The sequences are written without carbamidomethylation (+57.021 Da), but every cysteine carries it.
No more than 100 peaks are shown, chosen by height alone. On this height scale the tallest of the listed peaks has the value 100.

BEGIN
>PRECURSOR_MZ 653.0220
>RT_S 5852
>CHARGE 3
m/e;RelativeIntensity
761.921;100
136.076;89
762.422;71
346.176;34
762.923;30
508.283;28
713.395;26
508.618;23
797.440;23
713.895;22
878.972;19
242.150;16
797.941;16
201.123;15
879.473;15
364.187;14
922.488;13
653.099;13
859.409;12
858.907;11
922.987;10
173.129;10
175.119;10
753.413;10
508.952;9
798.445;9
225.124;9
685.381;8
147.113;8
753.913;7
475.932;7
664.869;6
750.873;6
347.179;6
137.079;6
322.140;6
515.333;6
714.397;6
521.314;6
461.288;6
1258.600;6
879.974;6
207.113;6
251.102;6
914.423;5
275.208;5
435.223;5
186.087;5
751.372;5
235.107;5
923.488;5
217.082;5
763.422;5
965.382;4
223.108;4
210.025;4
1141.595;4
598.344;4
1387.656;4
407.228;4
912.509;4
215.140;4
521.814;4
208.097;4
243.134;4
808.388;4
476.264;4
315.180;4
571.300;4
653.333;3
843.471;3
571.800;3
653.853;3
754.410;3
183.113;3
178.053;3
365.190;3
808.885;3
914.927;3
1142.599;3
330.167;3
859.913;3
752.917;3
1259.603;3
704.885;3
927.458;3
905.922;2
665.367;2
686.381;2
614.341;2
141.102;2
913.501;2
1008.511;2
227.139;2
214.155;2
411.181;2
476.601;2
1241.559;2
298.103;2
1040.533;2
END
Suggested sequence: LSYAPPTADRIQEVQLR (confidence 0.99)
Modified residues: none | Chemical formula: C86H141N25O27 | Calculated mass: 1956.0429 Da | Precursor error: +0.7 ppm | Matched intensity: 70% | Source protein: G domain-containing protein (LtaPh_3232400, A0A640KQH9) | Protein positions: 327-343 | Species: Leishmania tarentolae | Neutral mass: 1956.044 Da | Residues the ladder does not order: A8-D9, R10-E13, V14-L16
Assignments: 136.076 immonium Y; 137.079 immonium Y M+1; 173.129 a2; 175.119 y1; 183.113 b2-H2O; 201.123 b2; 207.113 internal-YA-CO; 214.155 internal-IQ-CO; 223.108 internal-SY-CO; 235.107 internal-YA; 242.150 internal-IQ; 251.102 internal-SY; 322.140 internal-SYA; 346.176 b3-H2O; 347.179 b3-H2O M+1; 364.187 b3; 365.190 b3 M+1; 407.228 a4; 435.223 b4; 515.333 y4; 521.314 y8++; 521.814 y8++ M+1; 614.341 y10++; 664.869 y11++; 665.367 y11++ M+1; 704.885 y12-NH3++; 713.395 y12++; 713.895 y12++ M+1; 714.397 y12++ M+2; 752.917 y13-H2O++; 753.413 y13-NH3++; 753.913 y13-NH3++ M+1; 754.410 y13-NH3++ M+2; 761.921 y13++; 762.422 y13++ M+1; 762.923 y13++ M+2; 763.422 y13++ M+3; 797.440 y14++; 797.941 y14++ M+1; 798.445 y14++ M+2; 878.972 y15++; 879.473 y15++ M+1; 879.974 y15++ M+2; 922.488 y16++; 922.987 y16++ M+1; 923.488 y16++ M+2

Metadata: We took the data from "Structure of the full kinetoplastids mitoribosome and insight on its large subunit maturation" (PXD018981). Species listed for the study: Leishmania tarentolae and Trypanosoma cruzi cruzi. The digest was prepared with trypsin. Mass spectrometer Q Exactive, fragmentation HCD.